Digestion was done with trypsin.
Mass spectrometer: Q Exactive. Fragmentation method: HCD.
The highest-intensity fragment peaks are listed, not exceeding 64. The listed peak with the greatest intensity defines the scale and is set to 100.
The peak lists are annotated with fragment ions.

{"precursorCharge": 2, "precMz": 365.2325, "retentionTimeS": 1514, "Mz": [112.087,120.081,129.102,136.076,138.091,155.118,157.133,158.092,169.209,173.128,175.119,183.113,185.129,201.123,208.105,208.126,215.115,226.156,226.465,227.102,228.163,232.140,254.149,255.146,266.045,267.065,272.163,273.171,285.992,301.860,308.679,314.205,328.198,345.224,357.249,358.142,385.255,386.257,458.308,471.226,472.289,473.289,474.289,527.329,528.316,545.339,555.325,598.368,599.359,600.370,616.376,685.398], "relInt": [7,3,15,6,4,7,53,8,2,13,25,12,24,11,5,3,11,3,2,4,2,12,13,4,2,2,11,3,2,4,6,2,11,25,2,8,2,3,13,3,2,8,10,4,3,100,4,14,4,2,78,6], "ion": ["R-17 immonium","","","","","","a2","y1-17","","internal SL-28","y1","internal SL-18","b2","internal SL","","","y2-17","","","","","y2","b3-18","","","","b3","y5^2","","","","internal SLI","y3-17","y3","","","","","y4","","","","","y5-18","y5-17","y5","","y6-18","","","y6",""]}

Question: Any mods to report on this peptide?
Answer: No, none.

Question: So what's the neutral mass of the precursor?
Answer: Computed: 728.450 Da. Method: (m/z − 1.00728) × 2.

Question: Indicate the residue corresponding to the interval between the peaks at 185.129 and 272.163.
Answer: Gap 87.034: serine (S), residue mass 87.032.

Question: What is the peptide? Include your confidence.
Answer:
  IASLIGR, probability 90%

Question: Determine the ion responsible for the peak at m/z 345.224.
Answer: Peak at m/z 345.224, assigned y3: the last 3 residues (IGR), charge 1+.